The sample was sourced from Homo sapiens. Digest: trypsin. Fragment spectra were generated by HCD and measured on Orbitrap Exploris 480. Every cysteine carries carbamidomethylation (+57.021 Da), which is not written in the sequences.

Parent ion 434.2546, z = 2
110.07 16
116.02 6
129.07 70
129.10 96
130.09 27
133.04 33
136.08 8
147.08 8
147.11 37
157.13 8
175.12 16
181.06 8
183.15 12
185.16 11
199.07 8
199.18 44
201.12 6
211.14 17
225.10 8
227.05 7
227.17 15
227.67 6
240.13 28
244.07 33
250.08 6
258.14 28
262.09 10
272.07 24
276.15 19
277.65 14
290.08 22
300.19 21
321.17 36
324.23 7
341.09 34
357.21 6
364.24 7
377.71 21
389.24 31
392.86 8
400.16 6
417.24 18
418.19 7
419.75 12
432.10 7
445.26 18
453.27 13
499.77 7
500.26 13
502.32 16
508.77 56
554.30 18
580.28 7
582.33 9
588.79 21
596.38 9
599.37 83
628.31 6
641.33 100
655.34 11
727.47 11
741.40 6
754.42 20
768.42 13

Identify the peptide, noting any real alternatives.
LLSHLER
Confidence: 85%
Close rivals: LISHLER (prob. 5%)

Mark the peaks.
110.07 is imm(H) | 175.12 is y1 | 199.18 is a2 | 227.17 is b2 | 277.65 is y4++ | 321.17 is y5++ | 377.71 is y6++ | 417.24 is y3 | 554.30 is y4 | 641.33 is y5 | 754.42 is y6

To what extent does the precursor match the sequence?
The error is -3.2 ppm relative to the theoretical m/z of 434.2560.

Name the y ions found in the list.
y1, y3, y4, y5 and y6.